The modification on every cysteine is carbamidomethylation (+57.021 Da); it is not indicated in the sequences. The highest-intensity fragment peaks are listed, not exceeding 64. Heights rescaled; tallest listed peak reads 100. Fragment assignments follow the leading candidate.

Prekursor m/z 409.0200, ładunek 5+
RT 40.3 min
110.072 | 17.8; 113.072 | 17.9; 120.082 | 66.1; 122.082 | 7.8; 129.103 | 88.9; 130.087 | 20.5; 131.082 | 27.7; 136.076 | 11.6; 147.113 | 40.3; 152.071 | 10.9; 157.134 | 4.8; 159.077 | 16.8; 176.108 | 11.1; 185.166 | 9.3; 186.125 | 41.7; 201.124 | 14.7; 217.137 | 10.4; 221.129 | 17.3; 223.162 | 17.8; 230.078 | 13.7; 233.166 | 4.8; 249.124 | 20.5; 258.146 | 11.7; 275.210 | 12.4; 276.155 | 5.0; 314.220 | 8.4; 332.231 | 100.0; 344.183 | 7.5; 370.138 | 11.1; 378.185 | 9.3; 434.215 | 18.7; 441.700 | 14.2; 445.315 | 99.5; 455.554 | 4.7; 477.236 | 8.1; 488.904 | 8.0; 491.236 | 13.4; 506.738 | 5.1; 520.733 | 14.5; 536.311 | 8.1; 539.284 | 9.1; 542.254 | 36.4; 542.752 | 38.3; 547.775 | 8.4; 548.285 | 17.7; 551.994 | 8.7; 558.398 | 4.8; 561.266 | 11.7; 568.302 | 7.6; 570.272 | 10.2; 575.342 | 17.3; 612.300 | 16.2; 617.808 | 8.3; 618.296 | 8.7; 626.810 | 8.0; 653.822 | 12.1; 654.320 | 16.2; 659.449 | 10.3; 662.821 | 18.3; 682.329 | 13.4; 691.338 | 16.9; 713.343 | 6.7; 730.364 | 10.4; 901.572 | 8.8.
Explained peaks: y1 +K at 147.11 | y2 +K at 275.21 | y3 +G at 332.23 | y4 +I at 445.32 | y4++ at 223.16 | y5 +L at 558.40 | y6 +T at 659.45 | y8 +IE at 901.57 | b2 +GT at 159.08 | b9++ at 520.73 | b10++ +V at 570.27 | b11++ +I at 626.81 | b12++ +E at 691.34 | y1-H2O at 129.10 | y1-NH3 at 130.09 | y3-H2O at 314.22 | b4-H2O at 370.14 | b10-H2O++ at 561.27 | b11-H2O++ at 617.81 | b11-NH3++ at 618.30 | b12-H2O++ at 682.33 | a2 at 131.08 | internal GK at 186.13 | internal ND at 230.08 | internal IET at 344.18 | Imm-H at 110.07
Proposed sequence: GTNDMKQQHVIETLIGKK via the M+1 peak - more likely than not, 75%
Observed mass: 2040.064 Da (M+1 peak)

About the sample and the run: Sample from Homo sapiens. Enzyme: trypsin. The method of fragmentation was HCD.